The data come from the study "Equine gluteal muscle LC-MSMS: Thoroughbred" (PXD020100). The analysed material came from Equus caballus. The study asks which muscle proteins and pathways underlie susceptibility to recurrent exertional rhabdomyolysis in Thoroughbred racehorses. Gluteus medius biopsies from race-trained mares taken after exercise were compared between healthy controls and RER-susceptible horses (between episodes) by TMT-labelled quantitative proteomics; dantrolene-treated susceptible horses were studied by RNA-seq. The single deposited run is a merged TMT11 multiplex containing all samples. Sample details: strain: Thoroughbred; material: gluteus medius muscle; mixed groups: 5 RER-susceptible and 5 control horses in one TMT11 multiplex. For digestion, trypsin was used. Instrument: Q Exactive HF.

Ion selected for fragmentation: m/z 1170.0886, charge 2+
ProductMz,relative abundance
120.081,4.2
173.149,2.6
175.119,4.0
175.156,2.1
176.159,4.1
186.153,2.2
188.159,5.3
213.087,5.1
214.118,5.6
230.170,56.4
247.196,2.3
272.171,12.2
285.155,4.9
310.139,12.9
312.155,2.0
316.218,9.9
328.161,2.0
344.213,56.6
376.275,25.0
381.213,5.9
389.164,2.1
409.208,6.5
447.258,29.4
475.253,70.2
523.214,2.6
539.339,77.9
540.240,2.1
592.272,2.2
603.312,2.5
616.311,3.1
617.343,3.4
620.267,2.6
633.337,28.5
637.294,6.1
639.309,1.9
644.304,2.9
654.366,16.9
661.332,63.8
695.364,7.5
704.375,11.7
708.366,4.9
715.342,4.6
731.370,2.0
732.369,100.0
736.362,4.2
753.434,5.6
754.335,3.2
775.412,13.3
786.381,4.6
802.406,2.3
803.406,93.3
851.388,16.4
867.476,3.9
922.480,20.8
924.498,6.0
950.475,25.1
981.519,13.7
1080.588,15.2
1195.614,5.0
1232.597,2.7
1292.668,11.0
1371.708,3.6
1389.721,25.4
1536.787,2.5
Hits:
- [TMT6plex]-NMWAAFPPDVGGNVDYK[TMT6plex] - 99%
Modifications: a TMT 6/10/11-plex tag on the N-terminus and a TMT 6/10/11-plex tag on K17 | Error: -8.3 ppm | Bonds covered: 16 of 16 | Protein: Myosin light chain 11 (MYL11, A0A9L0RRT1) | Stretches of unproven order: none
Fragment assignments:
mz,ion
120.081,imm. F
213.087,int(PD)
214.118,int(NV)
230.170,cleaved tag
310.139,int(PPD)
312.155,int(PDV)
316.218,a1
328.161,int(VGGN)
344.213,b1
376.275,y1
389.164,int(MWA)
409.208,int(PPDV)
447.258,a2
475.253,b2
539.339,y2
540.240,int(PDVGGN)
633.337,a3
644.304,b3-NH3
654.366,y3
661.332,b3
695.364,y11++
704.375,a4
715.342,b4-NH3
732.369,b4
753.434,y4
775.412,a5
786.381,b5-NH3
803.406,b5
867.476,y5
922.480,a6
924.498,y6
950.475,b6
981.519,y7
1080.588,y8
1195.614,y9
1292.668,y10
1371.708,y11-H2O
1389.721,y11
1536.787,y12